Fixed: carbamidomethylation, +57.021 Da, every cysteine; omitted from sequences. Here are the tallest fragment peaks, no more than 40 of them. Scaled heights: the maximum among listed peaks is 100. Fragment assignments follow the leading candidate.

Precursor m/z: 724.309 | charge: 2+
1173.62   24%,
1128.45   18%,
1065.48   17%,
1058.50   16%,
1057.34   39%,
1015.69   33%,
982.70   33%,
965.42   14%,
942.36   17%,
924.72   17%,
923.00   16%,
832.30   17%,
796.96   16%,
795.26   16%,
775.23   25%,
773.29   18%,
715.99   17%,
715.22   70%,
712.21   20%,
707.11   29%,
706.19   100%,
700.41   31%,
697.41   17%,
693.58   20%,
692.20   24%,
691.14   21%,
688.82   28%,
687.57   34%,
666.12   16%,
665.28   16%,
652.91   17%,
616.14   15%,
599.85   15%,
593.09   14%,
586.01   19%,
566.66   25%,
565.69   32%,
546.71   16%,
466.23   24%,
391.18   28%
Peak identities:
  466.23 y4
  795.26 y7 +TEV
  942.36 y8 +M(+15.99)
  1057.34 y9 +D
  1128.45 y10 +A
  391.18 b4
  1065.48 b10-H2O
  715.22 prec-H2O²⁺
  1058.50 y9 M+1
Likeliest peptide: FDGADM(+15.99)TEVTMSK
P(correct): 99%
Also possible: none found
Mods: oxidation on M6; Molecular formula: C59H94N14O24S2; Observed mass: 1446.603 Da; Order taken from the database: F1-G3, T7-V9, T10-K13

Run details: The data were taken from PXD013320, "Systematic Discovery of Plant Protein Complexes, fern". The material is from Ceratopteris richardii. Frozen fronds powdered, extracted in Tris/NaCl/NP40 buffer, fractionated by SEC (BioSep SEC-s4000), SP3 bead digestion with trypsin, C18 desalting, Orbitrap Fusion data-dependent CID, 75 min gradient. Recorded for this sample: run type: fraction series; material: frond extract; extract: native extract, size exclusion chromatography. Proteins were cut into peptides with trypsin. Measurements were performed with Orbitrap Fusion as the instrument. The fragment scans are low resolution (about ±0.5 m/z).